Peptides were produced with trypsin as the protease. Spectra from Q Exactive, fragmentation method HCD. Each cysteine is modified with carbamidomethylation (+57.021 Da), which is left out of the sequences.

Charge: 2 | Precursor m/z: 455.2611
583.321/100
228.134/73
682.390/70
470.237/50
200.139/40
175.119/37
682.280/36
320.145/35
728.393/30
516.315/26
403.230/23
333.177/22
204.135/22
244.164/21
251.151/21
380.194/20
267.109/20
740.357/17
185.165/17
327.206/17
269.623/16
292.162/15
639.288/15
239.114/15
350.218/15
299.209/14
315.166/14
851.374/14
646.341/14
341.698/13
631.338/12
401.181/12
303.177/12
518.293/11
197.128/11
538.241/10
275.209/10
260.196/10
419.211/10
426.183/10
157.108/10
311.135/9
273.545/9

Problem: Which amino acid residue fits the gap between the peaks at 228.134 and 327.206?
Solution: The observed gap, 99.072, agrees with the residue mass of valine (V), 99.068.

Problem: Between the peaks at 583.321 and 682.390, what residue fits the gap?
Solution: Observed 99.069, residue mass 99.068, matched to valine (V).

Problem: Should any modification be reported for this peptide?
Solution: The answer is no.

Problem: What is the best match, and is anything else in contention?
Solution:
- GGLVLHEGK, probability 99%

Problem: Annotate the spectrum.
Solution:
mz,ion
200.139,a3
204.135,y2
228.134,b3
239.114,internal-HE-CO
251.151,internal-LH
267.109,internal-HE
292.162,y5 2+
299.209,a4
315.166,y3-H2O
327.206,b4
333.177,y3
341.698,y6 2+
350.218,internal-VLH
380.194,internal-LHE
470.237,y4
583.321,y5
682.390,y6

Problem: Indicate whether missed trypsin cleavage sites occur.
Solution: Count: 0.

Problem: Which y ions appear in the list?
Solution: y2, y3, y4, y5 and y6.

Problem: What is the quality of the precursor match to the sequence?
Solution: The mass error is -0.3 ppm, as the calculated m/z is 455.2613.

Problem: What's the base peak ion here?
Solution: The ion y5 gives the peak at m/z 583.321; it corresponds to the last 5 residues (LHEGK), charge 1+.